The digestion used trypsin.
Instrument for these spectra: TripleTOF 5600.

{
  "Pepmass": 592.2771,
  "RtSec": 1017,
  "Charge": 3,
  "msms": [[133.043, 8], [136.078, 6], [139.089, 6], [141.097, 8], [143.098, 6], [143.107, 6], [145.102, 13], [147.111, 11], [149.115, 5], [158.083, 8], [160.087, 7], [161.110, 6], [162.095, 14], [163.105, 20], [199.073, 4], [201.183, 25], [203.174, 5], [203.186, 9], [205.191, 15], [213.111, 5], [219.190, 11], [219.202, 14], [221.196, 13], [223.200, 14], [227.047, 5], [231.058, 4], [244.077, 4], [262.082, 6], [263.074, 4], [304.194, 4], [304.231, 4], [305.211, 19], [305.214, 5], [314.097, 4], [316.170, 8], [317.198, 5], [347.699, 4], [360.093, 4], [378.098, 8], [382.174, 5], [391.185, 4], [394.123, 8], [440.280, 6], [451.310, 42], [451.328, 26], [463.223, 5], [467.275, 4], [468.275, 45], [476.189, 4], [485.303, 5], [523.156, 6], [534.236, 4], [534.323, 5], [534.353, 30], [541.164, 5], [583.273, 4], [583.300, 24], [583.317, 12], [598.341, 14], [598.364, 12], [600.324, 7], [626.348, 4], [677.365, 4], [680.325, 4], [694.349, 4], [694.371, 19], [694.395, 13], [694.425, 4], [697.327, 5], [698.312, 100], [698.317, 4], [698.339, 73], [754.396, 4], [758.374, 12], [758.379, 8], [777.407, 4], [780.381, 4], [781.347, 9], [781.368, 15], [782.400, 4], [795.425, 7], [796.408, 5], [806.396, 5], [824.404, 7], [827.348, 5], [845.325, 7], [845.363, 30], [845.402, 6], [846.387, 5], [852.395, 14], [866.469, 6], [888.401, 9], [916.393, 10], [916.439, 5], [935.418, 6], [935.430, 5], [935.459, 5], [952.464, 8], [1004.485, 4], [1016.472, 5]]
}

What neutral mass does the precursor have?
Taking the proton mass 1.00728 off the m/z and then multiplying by 3 gives 1773.809 Da.

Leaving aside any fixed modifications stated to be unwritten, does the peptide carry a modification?
Yes; an iTRAQ 8-plex tag on the N-terminus, oxidation on M4, carbamidomethylation on C7, oxidation on M8 and an iTRAQ 8-plex tag on K9.

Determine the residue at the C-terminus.
Lysine, i.e. K.

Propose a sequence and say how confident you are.
(itraq8)-YDDM(ox)ATC(cam)M(ox)K(itraq8), probability 99%

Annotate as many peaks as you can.
b3	698.339
b1	468.275
y1	451.310
b4	845.363
y2-CH4SO	534.353
b2	583.300
intact tag	305.211
b4-CH4SO	781.368
b5-CH4SO	852.395
y2	598.364
b5	916.393
a5	888.401
C(cam) immonium	133.043
y3	758.379
DDM(ox) internal	378.098
y4-CH4SO	795.425
a1	440.280
Y immonium	136.078
y5-CH4SO	866.469
b4-H2O	827.348
b3-H2O	680.325

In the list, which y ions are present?
y1, y2 and y3.